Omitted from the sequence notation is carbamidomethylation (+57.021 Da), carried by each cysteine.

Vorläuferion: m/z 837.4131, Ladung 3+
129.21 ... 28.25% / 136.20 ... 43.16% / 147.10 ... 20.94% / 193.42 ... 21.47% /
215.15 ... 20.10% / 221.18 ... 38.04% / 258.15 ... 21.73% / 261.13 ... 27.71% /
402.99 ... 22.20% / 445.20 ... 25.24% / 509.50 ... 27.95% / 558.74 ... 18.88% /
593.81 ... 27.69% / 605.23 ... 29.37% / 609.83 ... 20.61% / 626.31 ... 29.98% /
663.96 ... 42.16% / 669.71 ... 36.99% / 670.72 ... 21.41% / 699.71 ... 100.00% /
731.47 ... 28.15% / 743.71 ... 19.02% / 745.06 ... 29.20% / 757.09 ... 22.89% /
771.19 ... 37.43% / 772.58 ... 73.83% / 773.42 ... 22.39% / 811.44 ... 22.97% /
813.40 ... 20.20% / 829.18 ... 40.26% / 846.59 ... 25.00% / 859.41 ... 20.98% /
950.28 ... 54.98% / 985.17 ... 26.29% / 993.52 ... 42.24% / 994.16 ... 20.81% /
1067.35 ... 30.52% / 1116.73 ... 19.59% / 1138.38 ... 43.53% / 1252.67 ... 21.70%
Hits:
1) TLYM[+15.9949]SGGQLGCPIVFRGPN[+0.9840]GAAAR	very likely
Mods: oxidation on M4 and deamidation on N19; Calculated monoisotopic mass: 2509.2206 Da; Precursor error: -1.2 ppm; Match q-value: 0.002; Order not shown by the fragments: T1-L2, G6-Q8, P12-I13, F15-N19, G20-R24
Identified fragments: 445.20 (y5); 509.50 (y10^2); 1116.73 (y11 +V); 558.74 (y11^2); 663.96 (y13^2 +PI); 743.71 (y14^2 +C); 772.58 (y15^2 +G); 829.18 (y16^2 +L); 950.28 (y19^2 +GGQ); 993.52 (y20^2 +S); 1067.35 (y21^2 +M[+15.9949]); 215.15 (b2 +TL); 136.20 (imm. Y)

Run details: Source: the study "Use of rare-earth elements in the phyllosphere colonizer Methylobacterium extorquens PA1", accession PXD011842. Taxonomy: Methylorubrum extorquens PA1. The sample: strain: PA1; material: bacterial cells; setting: in planta (Arabidopsis thaliana phyllosphere). Digestion was done with trypsin. Spectra from Orbitrap Fusion, fragmentation method HCD. Expect fragment mass errors of up to 0.5 m/z.